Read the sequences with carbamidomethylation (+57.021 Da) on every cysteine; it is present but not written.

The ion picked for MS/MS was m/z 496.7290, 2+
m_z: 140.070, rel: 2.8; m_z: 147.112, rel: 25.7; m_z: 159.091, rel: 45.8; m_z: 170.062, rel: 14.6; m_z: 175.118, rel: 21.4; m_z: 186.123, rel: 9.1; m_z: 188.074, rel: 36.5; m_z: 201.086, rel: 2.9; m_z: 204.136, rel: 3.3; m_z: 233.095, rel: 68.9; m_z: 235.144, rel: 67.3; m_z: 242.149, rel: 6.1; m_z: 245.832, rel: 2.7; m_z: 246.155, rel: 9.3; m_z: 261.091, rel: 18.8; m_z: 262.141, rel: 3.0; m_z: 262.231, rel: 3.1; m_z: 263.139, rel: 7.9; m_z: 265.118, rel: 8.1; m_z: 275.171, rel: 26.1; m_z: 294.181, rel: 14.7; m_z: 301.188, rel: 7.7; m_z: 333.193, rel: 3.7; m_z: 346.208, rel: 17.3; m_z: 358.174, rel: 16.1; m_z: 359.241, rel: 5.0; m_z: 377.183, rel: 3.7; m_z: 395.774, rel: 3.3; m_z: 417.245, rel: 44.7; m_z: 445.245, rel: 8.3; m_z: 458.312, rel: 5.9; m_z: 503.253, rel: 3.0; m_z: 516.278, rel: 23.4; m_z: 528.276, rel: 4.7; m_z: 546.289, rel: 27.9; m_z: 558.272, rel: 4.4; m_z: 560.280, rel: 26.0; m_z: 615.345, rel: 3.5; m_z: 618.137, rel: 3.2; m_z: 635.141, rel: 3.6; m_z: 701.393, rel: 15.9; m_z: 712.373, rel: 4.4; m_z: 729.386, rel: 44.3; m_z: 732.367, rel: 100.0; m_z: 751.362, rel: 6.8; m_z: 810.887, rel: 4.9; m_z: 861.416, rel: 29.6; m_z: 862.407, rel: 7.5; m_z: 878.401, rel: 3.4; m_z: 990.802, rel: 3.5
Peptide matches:
- MEWEAAGAK: secure
Monoisotopic mass: 991.4433 Da | Precursor error: +0.1 ppm | Protein match: Ribosome biogenesis protein BRX1 homolog (K12H4.3, P34524) | Position in protein: 20-28 | Taxon: Caenorhabditis elegans | Neutral mass: 991.443 Da
Peak labels: 732.367 = y7, 233.095 = a2, 159.091 = imm(W), 417.245 = y5, 861.416 = y8, 546.289 = y6, 275.171 = y3, 147.112 = y1, 261.091 = b2, 346.208 = y4, 358.174 = y7-NH3²⁺, 528.276 = y6-H2O, 201.086 = int(EA)

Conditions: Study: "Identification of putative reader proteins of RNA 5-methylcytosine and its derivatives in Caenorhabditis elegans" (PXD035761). The specimen is from Caenorhabditis elegans. Experimental condition: material: whole worm lysate, RNA bait pulldown; time: gravid adult; medium: NGM plates with E. coli HB101. Digested with trypsin. Mass spectrometer used: Q Exactive. The software merged each recognised isotope cluster into one peak at charge 1.